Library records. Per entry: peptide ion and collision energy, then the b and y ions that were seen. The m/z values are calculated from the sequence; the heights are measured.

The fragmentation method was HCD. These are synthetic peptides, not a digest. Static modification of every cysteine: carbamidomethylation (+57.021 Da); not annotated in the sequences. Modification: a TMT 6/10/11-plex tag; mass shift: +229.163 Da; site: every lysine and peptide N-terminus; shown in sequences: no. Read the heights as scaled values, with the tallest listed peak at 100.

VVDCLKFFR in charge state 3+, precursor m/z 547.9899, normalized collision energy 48
175.119	100 y1
322.187	18 y2
329.239	73 b1
413.760	3 y4^2+
428.307	35 b2
469.256	16 y3
543.334	90 b3
550.318	19 y6^2+
587.357	23 b6^2+
607.831	2 y7^2+
657.366	4 y8^2+
660.891	2 b7^2+
703.365	31 b4
734.425	3 b8^2+
816.449	10 b5
826.514	2 y4
939.598	2 y5
1099.628	4 y6
1214.655	3 y7
1313.724	7 y8

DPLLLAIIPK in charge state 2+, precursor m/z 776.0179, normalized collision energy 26
345.197	49 b1
376.276	5 y1
473.328	100 y2
555.334	7 b3
586.413	34 y3
603.923	4 y9^2+
668.418	27 b4
699.497	21 y4
770.534	33 y5
781.502	32 b5
852.539	28 b6
883.618	22 y6
965.623	40 b7
996.702	7 y7
1078.707	61 b8
1206.839	30 y9

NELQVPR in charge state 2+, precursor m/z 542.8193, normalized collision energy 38
175.119	32 y1
272.172	48 y2
344.213	22 b1
371.240	9 y3
473.256	62 b2
499.299	9 y4
586.340	55 b3
612.383	31 y5
714.398	100 b4
741.425	11 y6
813.467	33 b5

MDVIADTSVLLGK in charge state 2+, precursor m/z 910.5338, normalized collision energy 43
361.211	13 b1
376.276	13 y1
433.297	31 y2
476.238	100 b2
546.381	17 y3
575.306	40 b3
659.465	14 y4
688.390	23 b4
758.534	2 y5
759.427	8 b5
845.566	4 y6
874.454	21 b6
946.613	6 y7
975.502	4 b7
1061.640	3 y8
1062.534	7 b8
1132.677	3 y9
1161.602	4 b9
1274.686	2 b10

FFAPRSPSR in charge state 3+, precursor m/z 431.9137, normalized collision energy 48
175.119	55 y1
180.106	4 y3^2+
262.151	9 y2
350.198	4 y6^2+
359.204	20 y3
377.239	100 b1
385.717	3 y7^2+
424.753	7 b5^2+
446.236	21 y4
459.251	3 y8^2+
524.307	38 b2
560.311	2 b8^2+
595.344	13 b3

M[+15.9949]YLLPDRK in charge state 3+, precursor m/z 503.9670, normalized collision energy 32
266.692	100 y2^2+
324.206	1 y3^2+
372.732	10 y4^2+
376.276	18 y1
377.206	5 b1
429.274	3 y5^2+
485.816	5 y6^2+
532.377	5 y2
540.269	15 b2
567.348	24 y7^2+
653.353	19 b3
744.457	5 y4
766.437	11 b4
857.541	2 y5
978.517	6 b6

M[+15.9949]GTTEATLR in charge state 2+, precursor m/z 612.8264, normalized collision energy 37
175.119	100 y1
288.203	10 y2
377.206	7 b1
389.251	4 y3
434.227	1 b2
460.288	54 y4
535.275	4 b3
589.330	16 y5
636.322	4 b4
690.378	38 y6
765.365	17 b5
791.426	10 y7
836.402	13 b6
848.447	72 y8
937.450	12 b7
1050.534	4 b8

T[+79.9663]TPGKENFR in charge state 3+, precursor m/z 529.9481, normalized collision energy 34
175.119	68 y1
322.187	10 y2
411.184	37 b1
436.230	19 y3
490.280	72 y6^2+
512.232	6 b2
512.286	8 b5^2+
538.806	100 y7^2+
576.807	17 b6^2+
589.330	60 y8^2+
633.828	11 b7^2+
707.363	10 b8^2+

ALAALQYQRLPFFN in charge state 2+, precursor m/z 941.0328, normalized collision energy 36
280.129	5 y2
301.207	100 b1
414.291	73 b2
485.328	65 b3
524.250	13 y4
556.366	72 b4
622.869	65 b9^2+
637.334	5 y5
669.450	45 b5
679.411	20 b10^2+
727.938	4 b11^2+
793.436	10 y6
797.508	42 b6
801.472	21 b12^2+
875.006	13 b13^2+
921.494	9 y7
960.572	14 b7
1084.557	13 y8
1088.630	9 b8
1212.616	17 y9
1244.731	6 b9
1325.700	17 y10
1357.815	4 b10
1396.737	21 y11
1467.774	25 y12
1580.858	11 y13

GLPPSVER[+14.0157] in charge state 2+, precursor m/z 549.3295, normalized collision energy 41
189.135	100 y1
287.192	71 b1
318.177	3 y2
349.695	4 y6^2+
400.276	90 b2
417.246	2 y3
497.328	6 b3
504.278	4 y4
601.330	16 y5
681.413	28 b5
698.383	47 y6
780.482	7 b6
811.467	4 y7
909.524	6 b7

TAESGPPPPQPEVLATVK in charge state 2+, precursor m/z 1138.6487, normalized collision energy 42
331.218	40 b1
376.276	55 y1
402.255	39 b2
475.344	23 y2
531.298	54 b3
576.392	28 y3
618.330	47 b4
647.429	18 y4
675.351	100 b5
704.424	10 y11^2+
752.950	2 y12^2+
760.513	14 y5
772.404	46 b6
859.581	5 y6
869.457	10 b7
966.509	3 b8
988.624	1 y7
1085.677	19 y8
1191.621	5 b10
1213.735	2 y9
1310.788	4 y10
1407.841	7 y11
1504.894	3 y12

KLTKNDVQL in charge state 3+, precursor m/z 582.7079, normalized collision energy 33
132.102	18 y1
260.160	27 y2
294.218	36 b1^2+
350.760	27 b2^2+
401.284	18 b3^2+
579.913	18 b4^2+
694.447	100 b6^2+
743.982	73 b7^2+
808.011	18 b8^2+